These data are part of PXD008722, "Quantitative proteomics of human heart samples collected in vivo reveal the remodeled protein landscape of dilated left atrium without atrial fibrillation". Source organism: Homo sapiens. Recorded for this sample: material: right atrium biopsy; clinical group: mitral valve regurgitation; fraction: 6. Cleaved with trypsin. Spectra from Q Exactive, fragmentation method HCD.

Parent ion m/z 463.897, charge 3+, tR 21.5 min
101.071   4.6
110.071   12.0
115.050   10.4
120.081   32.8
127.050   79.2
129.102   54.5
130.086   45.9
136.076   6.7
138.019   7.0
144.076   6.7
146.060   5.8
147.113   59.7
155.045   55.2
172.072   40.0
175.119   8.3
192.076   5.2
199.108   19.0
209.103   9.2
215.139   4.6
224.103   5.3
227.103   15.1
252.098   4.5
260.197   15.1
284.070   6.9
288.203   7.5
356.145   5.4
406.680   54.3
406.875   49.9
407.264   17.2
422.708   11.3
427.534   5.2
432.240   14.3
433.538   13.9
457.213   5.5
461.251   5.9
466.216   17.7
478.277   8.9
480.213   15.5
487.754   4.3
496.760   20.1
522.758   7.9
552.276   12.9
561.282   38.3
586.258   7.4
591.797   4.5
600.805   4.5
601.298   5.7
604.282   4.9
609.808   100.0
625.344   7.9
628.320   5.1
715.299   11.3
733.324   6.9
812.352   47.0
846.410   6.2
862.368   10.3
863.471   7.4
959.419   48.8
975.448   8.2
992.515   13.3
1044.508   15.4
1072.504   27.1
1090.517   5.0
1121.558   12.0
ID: GNPEEARNDFLK (0.99)
Calculated mass: 1388.6684 Da
Bonds covered: 7 of 11
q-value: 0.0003
From protein: Dehydrogenase/reductase SDR family member 6 (BDH2, Q9BUT1)
Location: 193-204
Organism: Homo sapiens
Marked peaks:
609.808  y10++
147.113  y1
155.045  b2-NH3
129.102  y1-H2O
406.875  y10+++
130.086  y1-NH3
172.072  b2
561.282  y9++
120.081  imm(F)
496.760  y8++
199.108  int(PE-CO)
407.264  y3
260.197  y2
227.103  int(PE)
432.240  y7++
992.515  y8
552.276  y9-H2O++
1121.558  y9
863.471  y7
144.076  a2
601.298  y10-NH3++
457.213  int(ARND)
356.145  int(PEE)
252.098  b3-NH3
600.805  y10-H2O++
487.754  y8-H2O++